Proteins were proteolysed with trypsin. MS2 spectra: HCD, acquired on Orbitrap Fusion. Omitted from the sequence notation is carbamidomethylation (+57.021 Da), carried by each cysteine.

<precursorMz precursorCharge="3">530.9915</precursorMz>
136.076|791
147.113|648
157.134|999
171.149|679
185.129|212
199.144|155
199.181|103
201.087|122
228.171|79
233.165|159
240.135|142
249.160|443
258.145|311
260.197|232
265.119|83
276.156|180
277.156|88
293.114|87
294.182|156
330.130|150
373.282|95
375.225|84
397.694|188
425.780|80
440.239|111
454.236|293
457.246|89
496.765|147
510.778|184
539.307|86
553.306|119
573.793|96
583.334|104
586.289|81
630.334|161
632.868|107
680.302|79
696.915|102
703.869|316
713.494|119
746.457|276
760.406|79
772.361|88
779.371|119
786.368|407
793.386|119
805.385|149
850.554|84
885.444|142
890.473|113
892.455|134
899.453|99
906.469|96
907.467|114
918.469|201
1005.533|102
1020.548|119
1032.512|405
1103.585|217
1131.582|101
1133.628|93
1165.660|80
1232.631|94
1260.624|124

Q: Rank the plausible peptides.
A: VVKVDAEHNLLLIK - firm

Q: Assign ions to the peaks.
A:
- 147.113: y1
- 171.149: a2
- 199.144: b2
- 260.197: y2
- 373.282: y3
- 425.780: y7^2
- 496.765: b9^2
- 553.306: b10^2
- 583.334: y10^2
- 632.868: y11^2
- 696.915: y12^2
- 713.494: y6
- 746.457: y13^2
- 850.554: y7
- 1165.660: y10